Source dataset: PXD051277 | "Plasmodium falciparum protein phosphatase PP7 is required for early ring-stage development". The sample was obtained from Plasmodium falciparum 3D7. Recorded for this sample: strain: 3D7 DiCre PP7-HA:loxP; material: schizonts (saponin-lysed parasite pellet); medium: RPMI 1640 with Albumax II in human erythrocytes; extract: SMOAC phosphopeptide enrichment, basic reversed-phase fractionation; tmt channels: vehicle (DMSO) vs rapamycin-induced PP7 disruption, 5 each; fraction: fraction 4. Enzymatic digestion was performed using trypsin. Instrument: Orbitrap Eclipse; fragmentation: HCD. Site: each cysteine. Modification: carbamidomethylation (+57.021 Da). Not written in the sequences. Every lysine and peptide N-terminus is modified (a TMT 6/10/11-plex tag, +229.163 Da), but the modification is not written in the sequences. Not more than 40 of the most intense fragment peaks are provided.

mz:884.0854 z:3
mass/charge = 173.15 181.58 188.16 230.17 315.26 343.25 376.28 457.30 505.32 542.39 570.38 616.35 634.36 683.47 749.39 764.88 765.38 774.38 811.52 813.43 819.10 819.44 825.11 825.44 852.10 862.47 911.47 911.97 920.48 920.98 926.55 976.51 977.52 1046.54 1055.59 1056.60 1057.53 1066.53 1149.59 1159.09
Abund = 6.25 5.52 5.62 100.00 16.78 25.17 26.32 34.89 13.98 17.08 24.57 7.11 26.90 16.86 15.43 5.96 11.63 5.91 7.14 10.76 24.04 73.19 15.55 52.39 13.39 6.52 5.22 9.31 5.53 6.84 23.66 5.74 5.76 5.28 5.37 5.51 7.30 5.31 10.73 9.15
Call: LNILQDEES[Phospho]RS[Phospho]NIDEEK
P(correct): 99%
PTMs: phosphorylation on S9 and phosphorylation on S11 | Precursor error: +0.1 ppm | Explained intensity: 57% | Source protein: Uncharacterized protein (PF3D7_1239800, Q8I525) | Protein positions: 5159-5175 | Measured neutral mass: 2649.234 Da
Peak labels: whole tag (230.17), a1 (315.26), b1 (343.25), y1 (376.28), b2 (457.30), y2 (505.32), a3 (542.39), b3 (570.38), y3-H2O (616.35), y3 (634.36), b4 (683.47), y4 (749.39), b5 (811.52), y5 (862.47), b6 (926.55), y6 (976.51), y6 isotope (977.52), b7 (1055.59), b7 isotope (1056.60)